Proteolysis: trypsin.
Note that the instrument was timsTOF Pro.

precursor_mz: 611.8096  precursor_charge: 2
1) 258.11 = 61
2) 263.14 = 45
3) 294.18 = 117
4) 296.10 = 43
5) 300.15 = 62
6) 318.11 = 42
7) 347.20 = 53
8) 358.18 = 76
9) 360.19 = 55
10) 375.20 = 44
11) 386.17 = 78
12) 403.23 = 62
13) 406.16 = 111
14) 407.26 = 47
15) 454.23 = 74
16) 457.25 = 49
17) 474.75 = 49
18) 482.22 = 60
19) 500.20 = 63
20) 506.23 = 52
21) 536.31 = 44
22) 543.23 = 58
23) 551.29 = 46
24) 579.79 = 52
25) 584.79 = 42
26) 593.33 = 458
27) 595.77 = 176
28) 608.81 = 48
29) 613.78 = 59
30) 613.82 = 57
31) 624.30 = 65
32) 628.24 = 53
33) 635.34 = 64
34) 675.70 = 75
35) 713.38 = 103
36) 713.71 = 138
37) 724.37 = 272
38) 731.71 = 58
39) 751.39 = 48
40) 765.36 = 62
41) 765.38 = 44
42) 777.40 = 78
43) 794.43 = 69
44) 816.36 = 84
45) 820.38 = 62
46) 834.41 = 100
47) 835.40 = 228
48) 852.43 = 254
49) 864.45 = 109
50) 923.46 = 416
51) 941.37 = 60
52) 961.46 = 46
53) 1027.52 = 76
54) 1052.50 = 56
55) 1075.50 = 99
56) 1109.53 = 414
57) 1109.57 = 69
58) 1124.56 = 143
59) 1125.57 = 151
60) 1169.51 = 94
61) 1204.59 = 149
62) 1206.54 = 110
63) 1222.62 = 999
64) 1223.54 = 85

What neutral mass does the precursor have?
In daltons, 1221.605, from (m/z − 1.00728) × 2.

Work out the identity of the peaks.
| m/z | ion |
|---|---|
| 1222.62 | p |
| 593.33 | y5 |
| 923.46 | y8 |
| 1109.53 | y10 |
| 724.37 | y6 |
| 852.43 | y7 |
| 835.40 | y7-NH3 |
| 294.18 | y2 |
| 834.41 | y7-H2O |
| 816.36 | b8 |
| 386.17 | internal GEAQ |
| 300.15 | b3 |
| 258.11 | internal GEA |
| 482.22 | b5-NH3 |
| 1052.50 | y9 |
| 407.26 | y3 |
| 536.31 | y4 |
| 318.11 | internal MGE |

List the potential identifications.
IGEAQMGELFK
Probability correct: 0.99
Not ruled out: none

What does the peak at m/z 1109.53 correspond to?
That's y10 at m/z 1109.53, in other words the last 10 residues (GEAQMGELFK), charge 1+.

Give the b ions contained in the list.
b3 and b8.

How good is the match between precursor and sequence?
Against the calculated m/z of 611.8105, the error is -1.4 ppm.